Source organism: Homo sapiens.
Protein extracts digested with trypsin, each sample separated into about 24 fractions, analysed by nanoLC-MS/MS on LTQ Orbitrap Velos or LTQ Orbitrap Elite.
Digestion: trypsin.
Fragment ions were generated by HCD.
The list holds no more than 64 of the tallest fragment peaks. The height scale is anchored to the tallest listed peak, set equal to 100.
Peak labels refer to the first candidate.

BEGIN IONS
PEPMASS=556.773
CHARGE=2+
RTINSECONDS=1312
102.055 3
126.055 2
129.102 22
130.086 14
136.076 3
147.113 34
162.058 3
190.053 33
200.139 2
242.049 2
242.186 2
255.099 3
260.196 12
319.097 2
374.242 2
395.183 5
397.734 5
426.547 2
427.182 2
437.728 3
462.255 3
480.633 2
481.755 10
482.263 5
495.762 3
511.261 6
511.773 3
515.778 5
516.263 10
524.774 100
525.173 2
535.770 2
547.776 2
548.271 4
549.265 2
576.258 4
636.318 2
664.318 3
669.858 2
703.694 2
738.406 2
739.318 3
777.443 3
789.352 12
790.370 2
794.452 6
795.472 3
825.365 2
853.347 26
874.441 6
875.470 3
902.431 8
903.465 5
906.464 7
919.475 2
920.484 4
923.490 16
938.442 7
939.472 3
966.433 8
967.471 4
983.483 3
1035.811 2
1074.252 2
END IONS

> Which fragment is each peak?
y1	147.113
y2	260.196
y3	374.242
y6	794.452
y6 2+	397.734
y7	923.490
y7 2+	462.255
b1	190.053
b2	319.097
b5	739.318
b6	853.347
b6 2+	427.182
b7	966.433
y1-H2O	129.102
y1-NH3	130.086
y2-H2O	242.186
y7-NH3	906.464
b2-CH4SO	255.099
b6-CH4SO	789.352
b7-CH4SO	902.431
a1	162.058
a7	938.442
precursor-CH4SO 2+	524.774
precursor-H2O 2+	547.776
precursor-NH3 2+	548.271
imm E	102.055
imm Y	136.076

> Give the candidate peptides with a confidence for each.
(ac)-M(ox)ETRYNLK
Confidence in the match: 98%
Runners-up: none in contention

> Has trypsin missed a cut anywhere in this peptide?
1, after R4.

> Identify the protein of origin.
Ubiquitin-conjugating enzyme E2 J1 (UBE2J1, Q9Y385), residues 1 to 8.

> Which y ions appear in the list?
y1, y2, y3, y6 and y7.